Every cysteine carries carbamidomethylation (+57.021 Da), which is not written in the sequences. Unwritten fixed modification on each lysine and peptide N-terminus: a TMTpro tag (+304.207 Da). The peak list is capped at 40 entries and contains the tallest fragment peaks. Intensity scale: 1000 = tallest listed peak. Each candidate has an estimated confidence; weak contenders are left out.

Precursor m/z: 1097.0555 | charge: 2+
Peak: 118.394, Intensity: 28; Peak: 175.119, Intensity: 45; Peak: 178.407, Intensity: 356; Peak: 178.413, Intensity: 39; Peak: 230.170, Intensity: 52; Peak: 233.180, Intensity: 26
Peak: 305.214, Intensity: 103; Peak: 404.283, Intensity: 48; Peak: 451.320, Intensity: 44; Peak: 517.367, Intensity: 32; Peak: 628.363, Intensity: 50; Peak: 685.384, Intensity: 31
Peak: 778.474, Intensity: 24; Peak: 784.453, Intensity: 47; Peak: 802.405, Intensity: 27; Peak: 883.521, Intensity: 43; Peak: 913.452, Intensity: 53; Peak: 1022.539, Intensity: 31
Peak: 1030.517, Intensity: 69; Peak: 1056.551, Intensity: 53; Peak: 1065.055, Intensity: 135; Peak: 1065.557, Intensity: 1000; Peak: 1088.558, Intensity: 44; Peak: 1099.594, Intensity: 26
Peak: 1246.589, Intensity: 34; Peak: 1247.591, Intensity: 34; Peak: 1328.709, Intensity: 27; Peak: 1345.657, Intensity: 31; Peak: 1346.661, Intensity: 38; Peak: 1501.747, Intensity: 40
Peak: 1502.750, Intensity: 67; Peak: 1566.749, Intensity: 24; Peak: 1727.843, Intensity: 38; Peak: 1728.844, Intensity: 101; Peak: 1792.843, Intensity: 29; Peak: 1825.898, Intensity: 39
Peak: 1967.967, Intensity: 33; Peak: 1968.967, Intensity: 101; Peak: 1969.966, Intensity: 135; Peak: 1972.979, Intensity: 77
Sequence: PPEGVVSEVEM[Oxidation]LSSQER
P(correct): 90%
PTMs: oxidation on M11
Calculated mass: 2192.0956 Da
Matched intensity: 26%
Source protein: A-kinase anchor protein 12 (AKAP12, Q02952)
Position in protein: 492-508
Order not fixed by the main ion series: P1-E3, S7-E8, V9-E16
Peak labels: prec-CH4SO^2 1065.055 | tag ion 305.214 | y9-CH4SO 1030.517 | y14-CH4SO 13C 1502.750 | b3 628.363 | b5 784.453 | y1 175.119 | b6 883.521 | y14-CH4SO 1501.747 | y12-CH4SO 13C 1346.661 | y16-CH4SO 1727.843 | y11-CH4SO 13C 1247.591 | y11-CH4SO 1246.589 | b4 685.384 | y12-CH4SO 1345.657 | y7-CH4SO 802.405 | b8 1099.594

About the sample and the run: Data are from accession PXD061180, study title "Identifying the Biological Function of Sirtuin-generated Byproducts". The sample is from Homo sapiens. Recorded for this sample: strain: HCT116; material: cell lysate; extract: soluble fraction after 48-58 °C heat gradient; multiplexed treatments: water control, O-acetyl-ADP-ribose, ADP-ribose, nicotinamide, NAD, AMP (1 mM each). Protein digestion was performed with trypsin. The spectra come from Orbitrap Fusion Lumos, and fragmentation was by HCD.